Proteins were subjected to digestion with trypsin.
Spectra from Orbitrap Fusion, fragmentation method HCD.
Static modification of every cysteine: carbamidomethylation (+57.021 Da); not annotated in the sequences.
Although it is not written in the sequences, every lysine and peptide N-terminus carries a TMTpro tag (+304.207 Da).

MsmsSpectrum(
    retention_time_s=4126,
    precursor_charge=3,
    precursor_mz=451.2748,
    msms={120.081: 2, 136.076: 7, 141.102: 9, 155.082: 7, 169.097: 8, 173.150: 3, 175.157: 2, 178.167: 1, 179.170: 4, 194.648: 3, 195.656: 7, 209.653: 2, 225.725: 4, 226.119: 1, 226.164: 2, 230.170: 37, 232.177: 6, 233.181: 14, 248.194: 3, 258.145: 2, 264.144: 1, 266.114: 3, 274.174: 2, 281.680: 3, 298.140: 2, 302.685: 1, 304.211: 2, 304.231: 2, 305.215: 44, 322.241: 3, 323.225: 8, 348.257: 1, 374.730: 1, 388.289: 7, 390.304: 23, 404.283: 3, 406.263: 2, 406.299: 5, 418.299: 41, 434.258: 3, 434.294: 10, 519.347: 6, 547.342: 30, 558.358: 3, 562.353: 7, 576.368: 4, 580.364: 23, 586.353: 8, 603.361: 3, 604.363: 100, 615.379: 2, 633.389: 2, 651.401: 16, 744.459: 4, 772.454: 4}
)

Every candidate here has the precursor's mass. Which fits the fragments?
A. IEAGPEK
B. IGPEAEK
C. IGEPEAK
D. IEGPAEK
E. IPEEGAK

Candidate D. b and y ion matches: 5 for A, 5 for B, 5 for C, 8 for D and 2 for E.

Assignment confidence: high
Assigned peaks: 604.363 (b3), 305.215 (tag ion), 418.299 (b1), 547.342 (b2), 580.364 (y2), 390.304 (a1), 651.401 (y3), 434.294 (y1-NH3), 141.102 (int. PA-CO), 586.353 (b3-H2O), 169.097 (int. PA), 155.082 (int. GP), 562.353 (y2-H2O), 519.347 (a2), 744.459 (a5), 576.368 (a3), 772.454 (b5), 281.680 (y2-H2O²⁺), 226.164 (y1²⁺), 298.140 (int. PAE), 633.389 (y3-H2O), 374.730 (y4²⁺), 226.119 (int. GPA)